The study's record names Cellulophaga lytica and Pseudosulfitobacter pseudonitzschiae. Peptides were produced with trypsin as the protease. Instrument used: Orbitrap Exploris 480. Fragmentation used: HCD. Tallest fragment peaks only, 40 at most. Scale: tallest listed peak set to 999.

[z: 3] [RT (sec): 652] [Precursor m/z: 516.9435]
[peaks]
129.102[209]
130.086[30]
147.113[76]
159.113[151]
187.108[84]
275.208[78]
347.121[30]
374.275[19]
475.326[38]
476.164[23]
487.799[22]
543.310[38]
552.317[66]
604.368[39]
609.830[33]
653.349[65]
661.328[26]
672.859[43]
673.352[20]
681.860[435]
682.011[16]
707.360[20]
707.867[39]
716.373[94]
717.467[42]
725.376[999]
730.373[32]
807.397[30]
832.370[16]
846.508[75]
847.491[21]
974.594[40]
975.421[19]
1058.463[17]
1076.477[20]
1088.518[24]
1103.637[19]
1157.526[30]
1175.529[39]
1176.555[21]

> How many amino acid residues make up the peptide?
Its length is 14 residues.

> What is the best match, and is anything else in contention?
VSGSDEKELETVKK
P(correct): 0.99
Next best: none in contention

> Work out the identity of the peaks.
147.11 y1, 275.21 y2, 374.28 y3, 475.33 y4, 604.37 y5, 974.59 y8, 487.80 y8^2, 1103.64 y9, 552.32 y9^2, 609.83 y10^2, 653.35 y11^2, 681.86 y12^2, 725.38 y13^2, 187.11 b2, 832.37 b8, 1175.53 b11, 129.10 y1-H2O, 130.09 y1-NH3, 543.31 y9-H2O^2, 672.86 y12-H2O^2, 673.35 y12-NH3^2, 716.37 y13-H2O^2, 1157.53 b11-H2O, 159.11 a2, 347.12 int. SGSD